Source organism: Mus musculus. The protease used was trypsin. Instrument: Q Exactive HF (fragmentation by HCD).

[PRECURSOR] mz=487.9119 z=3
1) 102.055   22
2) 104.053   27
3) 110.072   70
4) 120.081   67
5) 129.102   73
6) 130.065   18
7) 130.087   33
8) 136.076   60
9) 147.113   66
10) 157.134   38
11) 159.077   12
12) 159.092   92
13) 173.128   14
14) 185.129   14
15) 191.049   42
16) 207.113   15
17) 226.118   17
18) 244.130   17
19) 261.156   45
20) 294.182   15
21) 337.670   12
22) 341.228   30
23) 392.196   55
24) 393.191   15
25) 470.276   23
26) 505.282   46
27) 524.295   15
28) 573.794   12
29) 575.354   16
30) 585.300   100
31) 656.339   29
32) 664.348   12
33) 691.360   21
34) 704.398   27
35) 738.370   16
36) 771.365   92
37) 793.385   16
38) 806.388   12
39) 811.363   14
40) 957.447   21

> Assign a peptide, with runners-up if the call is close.
RAIEDADWIMNK (99%)

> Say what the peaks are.
imm. E = 102.055 | imm. M = 104.053 | y1-H2O = 129.102 | y1-NH3 = 130.087 | y1 = 147.113 | internal-AI-CO = 157.134 | imm. W = 159.092 | internal-AI = 185.129 | y2-NH3 = 244.130 | y2 = 261.156 | y5-NH3 2+ = 337.670 | b3 = 341.228 | y3 = 392.196 | b4 = 470.276 | y4 = 505.282 | b5 = 585.300 | b6 = 656.339 | y5 = 691.360 | b7 = 771.365 | y6 = 806.388 | b8 = 957.447

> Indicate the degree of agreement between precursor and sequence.
+3.9 ppm, based on a calculated m/z of 487.9100.

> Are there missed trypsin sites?
1 found, after R1.

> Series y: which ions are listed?
y1, y2, y3, y4, y5 and y6.